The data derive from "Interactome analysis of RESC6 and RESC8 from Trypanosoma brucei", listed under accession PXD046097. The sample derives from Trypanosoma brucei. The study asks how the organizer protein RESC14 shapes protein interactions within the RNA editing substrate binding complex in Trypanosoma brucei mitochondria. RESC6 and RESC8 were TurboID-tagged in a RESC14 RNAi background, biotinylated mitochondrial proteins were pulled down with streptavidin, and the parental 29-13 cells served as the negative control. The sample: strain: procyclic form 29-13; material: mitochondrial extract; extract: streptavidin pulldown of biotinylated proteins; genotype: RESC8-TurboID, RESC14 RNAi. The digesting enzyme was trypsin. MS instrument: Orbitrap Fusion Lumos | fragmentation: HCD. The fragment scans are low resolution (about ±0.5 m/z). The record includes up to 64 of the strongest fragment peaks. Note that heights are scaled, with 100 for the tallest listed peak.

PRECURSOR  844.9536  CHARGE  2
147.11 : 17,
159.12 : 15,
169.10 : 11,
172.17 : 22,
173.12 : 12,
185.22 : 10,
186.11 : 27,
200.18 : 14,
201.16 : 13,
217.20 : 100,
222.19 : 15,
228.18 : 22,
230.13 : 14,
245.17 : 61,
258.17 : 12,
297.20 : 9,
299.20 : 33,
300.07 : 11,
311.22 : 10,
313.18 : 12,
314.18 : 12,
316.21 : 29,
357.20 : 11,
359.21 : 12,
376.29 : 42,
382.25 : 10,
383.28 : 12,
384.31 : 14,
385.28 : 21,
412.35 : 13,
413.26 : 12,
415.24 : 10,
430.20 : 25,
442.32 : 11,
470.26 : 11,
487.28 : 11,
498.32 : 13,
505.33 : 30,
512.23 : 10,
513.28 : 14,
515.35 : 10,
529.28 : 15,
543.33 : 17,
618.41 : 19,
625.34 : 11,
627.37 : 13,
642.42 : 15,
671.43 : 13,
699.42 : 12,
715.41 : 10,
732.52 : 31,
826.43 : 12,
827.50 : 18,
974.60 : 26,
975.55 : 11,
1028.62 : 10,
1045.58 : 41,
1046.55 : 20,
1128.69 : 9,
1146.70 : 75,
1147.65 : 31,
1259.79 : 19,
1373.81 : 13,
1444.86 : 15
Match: MLANLTAELNLETQK - 99%
Mods: none
Calculated mass: 1687.8815 Da
Error: +6.6 ppm
Intensity explained: 61%
Bonds covered: 11 of 14
Neutral mass: 1687.893 Da
Assignments: y1 +K 147.11, y3 +TQ 376.29, y4 +E 505.33, y5 +L 618.41, y6 +N 732.52, y8 +EL 974.60, y9 +A 1045.58, y10 +T 1146.70, y11 +L 1259.79, y12 +N 1373.81, y13 +A 1444.86, b2 +ML 245.17, b3 +A 316.21, b4 +N 430.20, b5 +L 543.33, b7 +TA 715.41, y2-NH3 258.17, y3-NH3 359.21, y4-H2O 487.28, y9-NH3 1028.62, y10-H2O 1128.69, b4-H2O 412.35, b6-NH3 627.37, b8-H2O 826.43, a2 217.20, a5 515.35, b8-NH3 or y7-H2O 827.50, y8 iso1 975.55, y9 iso1 1046.55, y10 iso1 1147.65